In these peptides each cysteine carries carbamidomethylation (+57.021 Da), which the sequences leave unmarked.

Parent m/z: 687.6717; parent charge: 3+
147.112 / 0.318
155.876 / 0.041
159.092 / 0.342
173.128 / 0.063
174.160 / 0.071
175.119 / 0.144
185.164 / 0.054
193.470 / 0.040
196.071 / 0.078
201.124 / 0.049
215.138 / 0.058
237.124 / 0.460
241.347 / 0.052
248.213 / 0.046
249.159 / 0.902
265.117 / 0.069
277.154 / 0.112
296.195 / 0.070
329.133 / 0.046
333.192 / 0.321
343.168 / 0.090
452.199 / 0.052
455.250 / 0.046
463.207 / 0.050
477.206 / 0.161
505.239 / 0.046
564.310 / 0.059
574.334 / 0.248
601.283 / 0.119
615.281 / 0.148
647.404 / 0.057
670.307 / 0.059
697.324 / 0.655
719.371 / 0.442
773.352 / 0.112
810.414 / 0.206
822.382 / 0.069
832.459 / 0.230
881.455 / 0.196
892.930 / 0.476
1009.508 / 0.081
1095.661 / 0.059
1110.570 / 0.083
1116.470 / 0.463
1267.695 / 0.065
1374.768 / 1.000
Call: YLGCHYHANIISDALWK
Probability correct: 90%
Theoretical neutral mass: 2059.9938 Da
Matched intensity: 46%
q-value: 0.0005
Residues the ladder does not order: Y1-L2, G3-Y6, H7-N9, S12-L15
Peak assignments:
147.112 / 0.318 <y1>
155.876 / 0.041 <unknown>
159.092 / 0.342 <imm W>
173.128 / 0.063 <int IS-CO>
174.160 / 0.071 <unknown>
175.119 / 0.144 <unknown>
185.164 / 0.054 <unknown>
193.470 / 0.040 <unknown>
196.071 / 0.078 <unknown>
201.124 / 0.049 <int IS>
215.138 / 0.058 <unknown>
237.124 / 0.460 <unknown>
241.347 / 0.052 <unknown>
248.213 / 0.046 <unknown>
249.159 / 0.902 <a2>
265.117 / 0.069 <unknown>
277.154 / 0.112 <b2>
296.195 / 0.070 <unknown>
329.133 / 0.046 <unknown>
333.192 / 0.321 <y2>
343.168 / 0.090 <unknown>
452.199 / 0.052 <unknown>
455.250 / 0.046 <unknown>
463.207 / 0.050 <unknown>
477.206 / 0.161 <unknown>
505.239 / 0.046 <unknown>
564.310 / 0.059 <unknown>
574.334 / 0.248 <unknown>
601.283 / 0.119 <unknown>
615.281 / 0.148 <b10 2+>
647.404 / 0.057 <unknown>
670.307 / 0.059 <unknown>
697.324 / 0.655 <unknown>
719.371 / 0.442 <y6>
773.352 / 0.112 <unknown>
810.414 / 0.206 <unknown>
822.382 / 0.069 <unknown>
832.459 / 0.230 <y7>
881.455 / 0.196 <unknown>
892.930 / 0.476 <y15 2+>
1009.508 / 0.081 <unknown>
1095.661 / 0.059 <unknown>
1110.570 / 0.083 <unknown>
1116.470 / 0.463 <b9>
1267.695 / 0.065 <y11>
1374.768 / 1.000 <unknown>

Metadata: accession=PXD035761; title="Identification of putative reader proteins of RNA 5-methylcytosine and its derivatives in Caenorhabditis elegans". The sample under study is from Caenorhabditis elegans. Sample conditions: material: whole worm lysate, RNA bait pulldown; time: gravid adult; medium: NGM plates with E. coli HB101. The protein sample was treated with trypsin for digestion. The spectra were recorded on Q Exactive. Fragment m/z values are singly charged equivalents where a charge could be assigned, and as recorded otherwise.